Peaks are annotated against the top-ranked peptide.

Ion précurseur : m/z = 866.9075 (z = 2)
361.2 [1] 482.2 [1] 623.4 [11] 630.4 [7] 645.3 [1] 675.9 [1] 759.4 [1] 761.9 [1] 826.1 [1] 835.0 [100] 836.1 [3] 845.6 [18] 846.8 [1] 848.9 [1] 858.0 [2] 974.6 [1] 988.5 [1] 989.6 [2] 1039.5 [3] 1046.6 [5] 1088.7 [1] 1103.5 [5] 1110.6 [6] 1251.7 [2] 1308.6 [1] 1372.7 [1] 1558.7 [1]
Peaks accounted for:
630.4	y5
1110.6	y9
623.4	b3
974.6	b6
1103.5	b7
1558.7	b11
Best candidate: (+229.16)-MFDM(+15.99)GFEPQVMR
P(correct): 99%
PTMs: a TMT 6/10/11-plex tag on the N-terminus and oxidation on M4; Calculated mass: 1731.7986 Da; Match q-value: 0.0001; Source protein: Probable ATP-dependent RNA helicase DDX46 (DDX46, Q7L014); Residues: 534-545; Organism: Homo sapiens; Measured neutral mass: 1731.800 Da

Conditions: organism=Homo sapiens. Sample details: run type: fraction series; strain: Jurkat; material: cells; health: T-cell acute lymphoblastic leukemia cell line; time: 4 hours; tmt channels: vehicle (DMSO) x3, ALV1 1 µM, ALV2 1 µM; fraction: 19. Proteolysis was carried out with trypsin. Measured on Orbitrap Fusion Lumos (CID). Fragment tolerance: 0.5 m/z.